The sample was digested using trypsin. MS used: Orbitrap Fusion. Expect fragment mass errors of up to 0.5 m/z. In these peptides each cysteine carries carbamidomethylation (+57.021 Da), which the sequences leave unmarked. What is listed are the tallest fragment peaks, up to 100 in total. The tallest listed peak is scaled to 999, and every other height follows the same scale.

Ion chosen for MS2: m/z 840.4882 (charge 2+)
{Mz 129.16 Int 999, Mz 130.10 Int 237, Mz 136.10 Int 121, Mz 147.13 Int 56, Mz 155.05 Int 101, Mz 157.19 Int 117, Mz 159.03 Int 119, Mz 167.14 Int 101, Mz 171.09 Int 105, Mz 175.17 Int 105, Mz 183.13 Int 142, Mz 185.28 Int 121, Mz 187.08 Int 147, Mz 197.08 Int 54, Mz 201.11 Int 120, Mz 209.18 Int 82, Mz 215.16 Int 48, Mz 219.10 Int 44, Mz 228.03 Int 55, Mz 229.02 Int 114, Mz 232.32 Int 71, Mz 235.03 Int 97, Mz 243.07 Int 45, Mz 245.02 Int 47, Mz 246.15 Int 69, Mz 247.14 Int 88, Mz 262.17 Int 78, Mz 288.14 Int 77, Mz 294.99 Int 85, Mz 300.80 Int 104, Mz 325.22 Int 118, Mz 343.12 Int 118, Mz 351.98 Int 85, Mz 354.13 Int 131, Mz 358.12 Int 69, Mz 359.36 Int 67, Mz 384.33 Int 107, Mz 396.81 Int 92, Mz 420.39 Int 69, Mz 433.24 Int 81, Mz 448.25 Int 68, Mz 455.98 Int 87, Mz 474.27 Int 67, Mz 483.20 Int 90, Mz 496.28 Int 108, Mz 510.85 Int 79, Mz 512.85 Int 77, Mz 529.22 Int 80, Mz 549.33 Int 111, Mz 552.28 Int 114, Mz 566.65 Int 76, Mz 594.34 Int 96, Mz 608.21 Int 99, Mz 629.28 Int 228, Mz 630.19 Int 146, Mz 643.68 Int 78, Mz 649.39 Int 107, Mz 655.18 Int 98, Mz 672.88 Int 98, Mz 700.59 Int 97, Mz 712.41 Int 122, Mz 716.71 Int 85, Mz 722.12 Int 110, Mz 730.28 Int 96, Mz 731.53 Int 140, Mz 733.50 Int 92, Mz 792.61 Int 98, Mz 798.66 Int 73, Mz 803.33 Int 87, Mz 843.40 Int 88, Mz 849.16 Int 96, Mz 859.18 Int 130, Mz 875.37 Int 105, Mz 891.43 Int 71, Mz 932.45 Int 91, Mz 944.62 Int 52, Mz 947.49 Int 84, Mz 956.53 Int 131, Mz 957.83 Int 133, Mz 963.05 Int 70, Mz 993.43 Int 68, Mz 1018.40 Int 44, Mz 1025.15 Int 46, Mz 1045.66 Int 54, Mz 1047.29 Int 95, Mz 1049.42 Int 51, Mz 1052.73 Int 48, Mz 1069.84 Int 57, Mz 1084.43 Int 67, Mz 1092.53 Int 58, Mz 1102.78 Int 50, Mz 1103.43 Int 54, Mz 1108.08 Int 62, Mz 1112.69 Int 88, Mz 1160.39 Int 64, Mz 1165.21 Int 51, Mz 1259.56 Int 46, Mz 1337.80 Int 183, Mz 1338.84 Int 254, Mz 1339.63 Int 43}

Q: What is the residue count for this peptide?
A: Its length is 16 residues.

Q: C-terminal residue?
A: Lysine (K)

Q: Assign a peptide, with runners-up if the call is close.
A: DVKPGNILITPTGQVK (confidence 0.99)

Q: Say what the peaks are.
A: 129.16 [y1-H2O]; 147.13 [y1]; 187.08 [a2]; 197.08 [b2-H2O]; 215.16 [b2]; 228.03 [y2-H2O]; 229.02 [y2-NH3]; 246.15 [y2]; 325.22 [b3-H2O]; 343.12 [b3]; 594.34 [b6-NH3]; 629.28 [y6]; 712.41 [y7-H2O]; 730.28 [y7]; 733.50 [y14(2+)]; 843.40 [y8]; 932.45 [b9-H2O]; 956.53 [y9]; 1052.73 [y10-NH3]; 1337.80 [y13]

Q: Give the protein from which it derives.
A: non-specific serine/threonine protein kinase (pknA, I7F4E4), residues 141 to 156.

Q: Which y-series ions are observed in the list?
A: y1, y2, y6, y7, y8, y9, y13 and y14.

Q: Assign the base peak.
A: Ion y1-H2O is the peak at m/z 129.16: the last residue (K), charge 1+ after loss of water.